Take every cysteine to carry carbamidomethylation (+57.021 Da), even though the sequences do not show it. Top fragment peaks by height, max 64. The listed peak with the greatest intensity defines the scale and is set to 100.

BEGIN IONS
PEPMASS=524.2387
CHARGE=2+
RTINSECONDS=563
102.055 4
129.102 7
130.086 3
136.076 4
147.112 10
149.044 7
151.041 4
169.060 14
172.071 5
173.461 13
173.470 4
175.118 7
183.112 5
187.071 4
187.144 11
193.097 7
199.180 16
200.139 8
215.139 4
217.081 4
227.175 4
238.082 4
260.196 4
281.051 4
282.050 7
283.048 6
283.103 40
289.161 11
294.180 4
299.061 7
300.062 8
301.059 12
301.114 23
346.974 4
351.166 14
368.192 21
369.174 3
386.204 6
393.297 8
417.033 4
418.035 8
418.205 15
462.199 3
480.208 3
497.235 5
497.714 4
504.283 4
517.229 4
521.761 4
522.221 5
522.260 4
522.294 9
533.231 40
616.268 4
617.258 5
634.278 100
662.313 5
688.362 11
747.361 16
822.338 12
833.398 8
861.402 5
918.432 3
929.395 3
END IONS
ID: EGNRDEAEK, good
Elemental formula: C40H66N14O19
Calculated monoisotopic mass: 1046.4629 Da
Intensity explained: 21%
Backbone bonds with an ion: 4 of 8
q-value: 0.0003
Neutral mass: 1046.463 Da
Fragment annotation: 102.055 is a1; 129.102 is y1-H2O; 130.086 is y1-NH3; 147.112 is y1; 169.060 is b2-H2O; 187.071 is b2; 283.103 is b3-H2O; 301.114 is b3; 747.361 is y6; 861.402 is y7; 918.432 is y8

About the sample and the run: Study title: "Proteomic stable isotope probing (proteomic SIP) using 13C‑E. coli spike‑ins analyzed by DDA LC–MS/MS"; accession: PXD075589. Sample conditions: organism: mouse gut microbiome with Escherichia coli spike-in; material: feces peptides spiked with E. coli peptides; treatment: 13C-labeled E. coli peptide spike-in; dose: 2 atom% 13C. Proteins were cut into peptides with trypsin. Fragmentation by HCD; spectra measured on Orbitrap Fusion.